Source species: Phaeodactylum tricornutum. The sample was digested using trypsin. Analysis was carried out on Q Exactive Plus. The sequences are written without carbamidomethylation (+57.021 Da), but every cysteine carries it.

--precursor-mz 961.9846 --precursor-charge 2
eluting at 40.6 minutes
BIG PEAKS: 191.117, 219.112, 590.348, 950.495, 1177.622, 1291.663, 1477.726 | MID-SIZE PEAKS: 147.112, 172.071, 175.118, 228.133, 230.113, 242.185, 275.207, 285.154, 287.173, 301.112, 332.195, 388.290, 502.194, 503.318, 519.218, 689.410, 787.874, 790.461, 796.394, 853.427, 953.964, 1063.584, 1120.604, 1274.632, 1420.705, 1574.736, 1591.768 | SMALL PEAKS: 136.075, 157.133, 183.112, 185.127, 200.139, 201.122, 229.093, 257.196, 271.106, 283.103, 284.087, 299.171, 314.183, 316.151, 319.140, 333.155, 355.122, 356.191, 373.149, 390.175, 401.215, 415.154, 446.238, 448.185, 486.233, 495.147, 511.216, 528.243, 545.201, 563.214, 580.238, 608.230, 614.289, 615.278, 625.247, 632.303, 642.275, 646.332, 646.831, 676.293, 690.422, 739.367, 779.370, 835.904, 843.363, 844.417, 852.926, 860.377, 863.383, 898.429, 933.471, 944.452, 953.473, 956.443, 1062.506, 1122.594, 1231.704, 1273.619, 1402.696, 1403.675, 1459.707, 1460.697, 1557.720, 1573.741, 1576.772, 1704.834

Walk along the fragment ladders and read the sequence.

Taking the precursor at m/z 961.9846 with its charge of 2+, we get a neutral mass of 1921.955 Da.

y ladder, read from the C-terminal end, beginning with water plus a proton (19.018):
y1 147.112: +128.094 = K
y2 275.207: +128.095 = K
y3 388.290: +113.083 = L/I
y4 503.318: +115.028 = D
y5 590.348: +87.030 = S
y6 689.410: +99.062 = V
y7 790.461: +101.051 = T
y8 950.495: +160.034 = C(+57.02)
y9 1063.584: +113.089 = L/I
y10 1120.604: +57.020 = G
y11 1177.622: +57.018 = G
y12 1291.663: +114.041 = N
y13 1420.705: +129.042 = E
y14 1477.726: +57.021 = G
y15 1591.768: +114.042 = N
Interval from the last y ion to the full peptide (MH+): 331.19 = residues not identified by this step

Reading from the N-terminal end, the b series starts at a proton (1.007):
b2 219.112: +218.105 = a gap, perhaps A + F
b3 332.195: +113.083 = L/I
b4 446.238: +114.043 = N
b? 632.303: +186.065 = a gap, perhaps W, or A + D, or E + G

The steps fix [218.105]LNGENGGLCTVSDLKK, where a mass stands for residues that they leave open. L is written for L/I.

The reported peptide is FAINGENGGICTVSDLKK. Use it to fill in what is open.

FA accounts for the 218.105 gap (calc. 218.106).
Calculated mass 1921.957 Da; observed 1921.955 Da.

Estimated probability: 99%
Annotated peaks: y1 147.112; y2 275.207; y3 388.290; y4 503.318; y5 590.348; y6 689.410; y7 790.461; y8 950.495; y9 1063.584; y10 1120.604; y11 1177.622; y12 1291.663; y12^2+ 646.332; y13 1420.705; y14 1477.726; y14^2+ 739.367; y15 1591.768; y15^2+ 796.394; y16^2+ 852.926; b2 219.112; b3 332.195; b4 446.238; b6 632.303; y2-18 257.196; y8-17 933.471; y12-17 1274.632; y13-18 1402.696; y13-17 1403.675; y14-18 1459.707; y14-17 1460.697; y15-17 1574.736; y15-17^2+ 787.874; y16-17^2+ 844.417; b3-18 314.183; b5-17 486.233; b6-18 614.289; b6-17 615.278; b9-17 843.363; b10-17 956.443; a2 191.117; parent-17^2+ 953.473; internal AI-28 157.133; internal NG 172.071; internal TV-18 183.112; internal AI 185.127; internal IN-28 200.139; internal TV 201.122; internal IN 228.133; internal NGG 229.093; internal LK 242.185; internal NGE-18 283.103; internal ING 285.154; internal AIN 299.171; internal NGE 301.112; internal SDL 316.151; internal AING 356.191; internal NGEN 415.154; internal CTVS 448.185; y16^2+ isotope 853.427